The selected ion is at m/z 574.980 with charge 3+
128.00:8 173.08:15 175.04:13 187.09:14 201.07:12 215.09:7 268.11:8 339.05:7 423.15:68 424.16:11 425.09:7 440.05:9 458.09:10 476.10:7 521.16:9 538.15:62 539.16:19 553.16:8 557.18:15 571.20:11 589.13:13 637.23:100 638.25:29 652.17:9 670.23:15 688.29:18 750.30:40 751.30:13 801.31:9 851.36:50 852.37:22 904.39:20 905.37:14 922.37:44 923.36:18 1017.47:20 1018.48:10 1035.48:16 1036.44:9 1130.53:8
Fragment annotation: y1 +R 175.04; y3 +FT 423.15; y4 +D 538.15; y5 +V 637.23; y6 +L 750.30; y7 +T 851.36; y8 +A 922.37; y9 +L 1035.48; b2 +VT 201.07; b7 688.29; b8 +L 801.31; y4-NH3 521.16; y8-H2O 904.39; y9-H2O 1017.47; y10-H2O 1130.53; b6-H2O 557.18; b7-H2O 670.23; a2 173.08; y3 isotope 424.16; y4 isotope 539.16; y5 isotope 638.25; y6 isotope 751.30; y7 isotope 852.37; y8-H2O isotope 905.37; y8 isotope 923.36; y9-H2O isotope 1018.48; y9 isotope 1036.44
Suggested sequence: VTGSTEILATLVDFTR
Confidence: secure, 99%
Mods: none | Formula: C76H127N19O26 | Calculated monoisotopic mass: 1721.9200 Da | Explained intensity: 85% | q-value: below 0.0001 | Source protein: Periplasmic protein TonB links inner and outer membranes-like (Tery_2593, Q111N4) | Protein positions: 674-689 | Protein's organism: Trichodesmium erythraeum

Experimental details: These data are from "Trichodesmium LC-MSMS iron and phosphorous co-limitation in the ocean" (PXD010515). The sample originates from Trichodesmium erythraeum IMS101. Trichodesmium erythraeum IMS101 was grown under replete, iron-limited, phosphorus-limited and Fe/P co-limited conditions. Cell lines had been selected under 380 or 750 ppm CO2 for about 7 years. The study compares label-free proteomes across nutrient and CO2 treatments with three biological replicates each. Sample conditions: strain: IMS101. Protein cleavage by trypsin. The instrument used was Orbitrap Fusion. Fragments were measured at unit resolution, so match them within 0.5 m/z.